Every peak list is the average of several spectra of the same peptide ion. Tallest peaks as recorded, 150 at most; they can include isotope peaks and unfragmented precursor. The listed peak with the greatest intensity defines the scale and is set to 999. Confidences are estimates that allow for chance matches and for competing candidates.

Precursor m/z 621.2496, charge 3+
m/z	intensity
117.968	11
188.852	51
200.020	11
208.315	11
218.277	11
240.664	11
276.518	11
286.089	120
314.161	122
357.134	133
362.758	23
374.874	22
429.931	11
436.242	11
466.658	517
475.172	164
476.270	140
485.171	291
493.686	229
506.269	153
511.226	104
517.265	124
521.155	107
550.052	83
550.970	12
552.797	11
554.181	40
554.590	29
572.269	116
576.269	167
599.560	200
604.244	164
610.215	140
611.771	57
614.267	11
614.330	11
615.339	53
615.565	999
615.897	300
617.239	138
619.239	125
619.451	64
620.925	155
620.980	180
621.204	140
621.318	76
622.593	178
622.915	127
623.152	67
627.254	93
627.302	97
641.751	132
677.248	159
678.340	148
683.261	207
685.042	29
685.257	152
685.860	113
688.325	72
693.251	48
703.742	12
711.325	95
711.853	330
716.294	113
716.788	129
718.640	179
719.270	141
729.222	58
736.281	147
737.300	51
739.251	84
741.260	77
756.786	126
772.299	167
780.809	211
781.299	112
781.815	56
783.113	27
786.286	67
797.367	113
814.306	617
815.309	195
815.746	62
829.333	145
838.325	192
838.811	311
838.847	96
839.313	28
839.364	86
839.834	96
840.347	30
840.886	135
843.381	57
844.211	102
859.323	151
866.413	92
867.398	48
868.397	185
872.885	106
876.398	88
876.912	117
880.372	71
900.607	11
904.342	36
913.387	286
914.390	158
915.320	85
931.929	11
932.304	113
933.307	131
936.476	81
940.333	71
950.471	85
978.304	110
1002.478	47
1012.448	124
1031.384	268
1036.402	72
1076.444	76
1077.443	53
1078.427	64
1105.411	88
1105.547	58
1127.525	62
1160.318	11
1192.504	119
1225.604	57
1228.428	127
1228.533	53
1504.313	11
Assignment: WDESMHYVMGDC[Carbamidomethyl]FGK (high)
Modifications: carbamidomethylation on C12 | Matched intensity: 30%
Labelled peaks: 615.565 -> p-NH3^3, 814.306 -> y7, 615.897 -> p-NH3^3 13C, 485.171 -> internal ESMH, 913.387 -> y8, 780.809 -> y13^2, 683.261 -> y6, 815.309 -> y7 13C, 838.325 -> y14^2, 772.299 -> y13-NH3^2, 475.172 -> b7^2, 914.390 -> y8 13C, 829.333 -> y14-H2O^2, 716.788 -> y12^2 13C, 716.294 -> y12^2, 781.299 -> y13^2 13C, 511.226 -> y4, 1076.444 -> y9, 786.286 -> b6, 1077.443 -> y9 13C

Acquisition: Organism(s): Zea mays. Precursor fragmentation: CID.